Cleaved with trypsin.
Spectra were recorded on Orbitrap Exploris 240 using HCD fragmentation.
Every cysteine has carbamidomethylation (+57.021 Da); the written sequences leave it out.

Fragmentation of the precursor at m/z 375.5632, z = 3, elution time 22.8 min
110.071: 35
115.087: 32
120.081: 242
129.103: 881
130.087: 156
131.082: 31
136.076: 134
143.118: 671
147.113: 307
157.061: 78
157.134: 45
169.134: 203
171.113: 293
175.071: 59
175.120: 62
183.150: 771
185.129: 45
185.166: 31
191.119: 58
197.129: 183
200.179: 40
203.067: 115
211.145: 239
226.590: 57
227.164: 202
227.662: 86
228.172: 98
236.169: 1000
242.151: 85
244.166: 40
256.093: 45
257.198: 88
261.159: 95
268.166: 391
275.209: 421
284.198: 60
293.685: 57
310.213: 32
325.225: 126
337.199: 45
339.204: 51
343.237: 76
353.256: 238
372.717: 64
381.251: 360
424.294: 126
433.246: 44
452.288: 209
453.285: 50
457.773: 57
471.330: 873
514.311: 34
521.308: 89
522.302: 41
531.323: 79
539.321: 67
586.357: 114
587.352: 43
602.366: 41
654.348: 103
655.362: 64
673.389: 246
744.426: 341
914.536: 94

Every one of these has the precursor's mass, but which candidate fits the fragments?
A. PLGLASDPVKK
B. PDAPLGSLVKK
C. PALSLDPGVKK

PLGLASDPVKK, listed as A.

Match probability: 99%
Assignments: y1-H2O at 129.103, y1-NH3 at 130.087, int(LG-CO) at 143.118, y1 at 147.113, int(LA-CO) at 157.134, int(PV-CO) at 169.134, int(LG) at 171.113, int(SD-CO) at 175.071, a2 at 183.150, int(LA) at 185.129, int(PV) at 197.129, int(SD) at 203.067, b2 at 211.145, int(VK) at 228.172, y4²⁺ at 236.169, int(GLA) at 242.151, y2-H2O at 257.198, b3 at 268.166, y2 at 275.209, int(LGL) at 284.198, y5²⁺ at 293.685, int(PVK) at 325.225, y6²⁺ at 337.199, a4 at 353.256, y7²⁺ at 372.717, b4 at 381.251, a5 at 424.294, b5 at 452.288, y9²⁺ at 457.773, y4 at 471.330, y10²⁺ at 514.311, b6-H2O at 521.308, b6 at 539.321, y5 at 586.357, b7 at 654.348, y6 at 673.389, y7 at 744.426, y9 at 914.536